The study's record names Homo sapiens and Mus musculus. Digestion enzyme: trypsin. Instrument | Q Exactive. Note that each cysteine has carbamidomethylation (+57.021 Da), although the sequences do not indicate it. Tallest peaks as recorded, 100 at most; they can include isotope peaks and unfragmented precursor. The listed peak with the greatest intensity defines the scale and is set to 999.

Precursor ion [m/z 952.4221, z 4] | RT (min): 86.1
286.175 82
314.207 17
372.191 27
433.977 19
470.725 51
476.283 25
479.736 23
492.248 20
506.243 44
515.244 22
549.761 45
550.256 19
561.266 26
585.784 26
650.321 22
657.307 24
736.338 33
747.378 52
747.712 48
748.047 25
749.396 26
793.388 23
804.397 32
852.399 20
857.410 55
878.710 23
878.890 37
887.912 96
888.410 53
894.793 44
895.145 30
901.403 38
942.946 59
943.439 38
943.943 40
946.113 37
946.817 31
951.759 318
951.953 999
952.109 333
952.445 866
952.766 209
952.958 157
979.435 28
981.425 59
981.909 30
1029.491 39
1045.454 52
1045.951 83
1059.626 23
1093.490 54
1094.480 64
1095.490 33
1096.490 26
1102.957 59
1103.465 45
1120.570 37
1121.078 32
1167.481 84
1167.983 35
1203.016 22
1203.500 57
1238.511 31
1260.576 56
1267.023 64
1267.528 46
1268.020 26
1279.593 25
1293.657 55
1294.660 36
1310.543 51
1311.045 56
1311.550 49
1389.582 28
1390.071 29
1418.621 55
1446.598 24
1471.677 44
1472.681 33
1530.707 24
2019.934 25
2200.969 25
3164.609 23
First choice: SSERTPGAATASASGAAEDGACGCLPNPGTFEECHRK
ID confidence: 90%
Also possible: none in contention
Modified residues: only the fixed ones
Chemical formula: C152H240N50O59S3
Calculated mass: 3805.6479 Da
Share of listed intensity explained: 26%
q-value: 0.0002
Taxon: Homo sapiens
Neutral mass: 3805.659 Da
Order not fixed by the main ion series: S1-T5, P6-A9, S12-A13, G23-L25, P26-N27, P28-K37
Annotated peaks: 470.73 (b10-H2O^2+), 479.74 (b10^2+), 506.24 (b11-H2O^2+), 515.24 (b11^2+), 549.76 (b12-H2O^2+), 561.27 (b5), 585.78 (b13-NH3^2+), 657.31 (b15-H2O^2+), 736.34 (y12^2+), 857.41 (b9), 878.89 (b20-H2O^2+), 887.91 (b20^2+), 888.41 (b20^2+ 13C), 901.40 (y15^2+), 981.43 (y16^2+), 1029.49 (b11), 1045.45 (y18^2+), 1045.95 (y18^2+ 13C), 1102.96 (y19^2+), 1103.47 (y19^2+ 13C), 1167.48 (y20^2+), 1167.98 (y20^2+ 13C), 1203.02 (y21^2+), 1238.51 (y22^2+), 1260.58 (y10), 1267.02 (y23^2+), 1267.53 (y23^2+ 13C), 1268.02 (y23^2+ 13C2), 1310.54 (y24^2+), 1311.05 (y24^2+ 13C), 1311.55 (y24^2+ 13C2), 1389.58 (y26^2+), 1471.68 (y12), 1472.68 (y12 13C)